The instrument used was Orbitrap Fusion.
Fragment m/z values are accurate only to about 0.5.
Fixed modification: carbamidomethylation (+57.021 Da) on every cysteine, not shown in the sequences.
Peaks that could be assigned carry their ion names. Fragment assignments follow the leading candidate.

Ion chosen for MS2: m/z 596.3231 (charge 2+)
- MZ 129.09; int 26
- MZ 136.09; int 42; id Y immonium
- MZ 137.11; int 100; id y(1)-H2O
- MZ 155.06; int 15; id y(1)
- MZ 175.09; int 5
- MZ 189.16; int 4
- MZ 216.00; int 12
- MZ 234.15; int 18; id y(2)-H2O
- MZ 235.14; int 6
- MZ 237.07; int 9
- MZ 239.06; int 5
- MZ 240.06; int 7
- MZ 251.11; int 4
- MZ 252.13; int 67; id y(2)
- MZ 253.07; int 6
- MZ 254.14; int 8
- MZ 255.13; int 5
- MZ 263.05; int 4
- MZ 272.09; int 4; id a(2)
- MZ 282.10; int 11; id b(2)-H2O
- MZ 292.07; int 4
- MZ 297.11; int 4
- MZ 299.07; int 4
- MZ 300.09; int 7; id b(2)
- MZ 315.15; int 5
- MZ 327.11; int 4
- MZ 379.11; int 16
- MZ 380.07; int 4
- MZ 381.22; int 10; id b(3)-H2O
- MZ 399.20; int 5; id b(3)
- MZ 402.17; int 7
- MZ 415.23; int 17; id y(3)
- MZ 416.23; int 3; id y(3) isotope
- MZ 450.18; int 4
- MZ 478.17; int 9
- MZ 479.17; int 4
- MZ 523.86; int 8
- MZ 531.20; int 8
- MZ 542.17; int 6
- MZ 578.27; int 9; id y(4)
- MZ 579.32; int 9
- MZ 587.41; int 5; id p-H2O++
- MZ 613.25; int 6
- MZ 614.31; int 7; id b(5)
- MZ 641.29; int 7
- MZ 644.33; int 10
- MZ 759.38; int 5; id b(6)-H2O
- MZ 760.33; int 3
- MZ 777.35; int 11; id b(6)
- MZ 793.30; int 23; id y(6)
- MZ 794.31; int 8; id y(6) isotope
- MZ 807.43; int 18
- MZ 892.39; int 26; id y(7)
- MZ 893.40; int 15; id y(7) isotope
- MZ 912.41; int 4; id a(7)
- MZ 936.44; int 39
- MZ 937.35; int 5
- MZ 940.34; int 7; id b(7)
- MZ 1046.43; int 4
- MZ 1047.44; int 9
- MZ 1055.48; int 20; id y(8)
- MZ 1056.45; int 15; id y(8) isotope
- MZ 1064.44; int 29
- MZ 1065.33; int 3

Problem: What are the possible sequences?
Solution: K[Label:13C(6)15N(2)]YVSQYYPK[Label:13C(6)15N(2)]
Est. probability: 0.99
Also possible: none

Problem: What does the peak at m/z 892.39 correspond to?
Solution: m/z 892.39 is assigned as y(7), that is, the last 7 residues (VSQYYPK), charge 1+.

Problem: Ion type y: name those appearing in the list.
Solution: y1, y2, y3, y4, y6, y7 and y8.

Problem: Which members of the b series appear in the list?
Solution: b2, b3, b5, b6 and b7.